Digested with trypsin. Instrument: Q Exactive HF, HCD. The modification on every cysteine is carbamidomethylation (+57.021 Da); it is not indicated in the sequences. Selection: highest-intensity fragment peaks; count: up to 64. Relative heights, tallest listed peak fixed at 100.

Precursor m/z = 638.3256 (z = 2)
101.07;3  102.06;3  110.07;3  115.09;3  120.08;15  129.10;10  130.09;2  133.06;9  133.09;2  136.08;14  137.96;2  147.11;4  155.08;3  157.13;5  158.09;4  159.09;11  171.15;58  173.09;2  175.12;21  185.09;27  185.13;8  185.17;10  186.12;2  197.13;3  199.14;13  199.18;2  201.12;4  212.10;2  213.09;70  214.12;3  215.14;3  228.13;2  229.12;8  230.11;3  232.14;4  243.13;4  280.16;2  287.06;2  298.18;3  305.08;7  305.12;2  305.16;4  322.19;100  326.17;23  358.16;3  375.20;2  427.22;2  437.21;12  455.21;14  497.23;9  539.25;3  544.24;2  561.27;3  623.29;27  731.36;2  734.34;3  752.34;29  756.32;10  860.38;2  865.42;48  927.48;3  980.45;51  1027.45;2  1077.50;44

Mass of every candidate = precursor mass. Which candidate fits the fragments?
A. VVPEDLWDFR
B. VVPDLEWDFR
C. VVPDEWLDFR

Choose B, VVPDLEWDFR. A count of matched b and y ions gives 8 for A, 10 for B and 8 for C.

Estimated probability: 0.99
Marked peaks:
E immonium	102.06
F immonium	120.08
y1-NH3	158.09
W immonium	159.09
a2	171.15
y1	175.12
int PD-CO	185.09
int VP	197.13
b2	199.14
int DL-CO	201.12
int PD	213.09
int LE-CO	215.14
int DL	229.12
int LE	243.13
y2-NH3	305.16
y2	322.19
int PDL	326.17
int DLE	358.16
y3	437.21
int PDLE	455.21
y8^2	539.25
int DLEW	544.24
y4	623.29
y5	752.34
int PDLEWD	756.32
y6	865.42
y7	980.45
y8	1077.50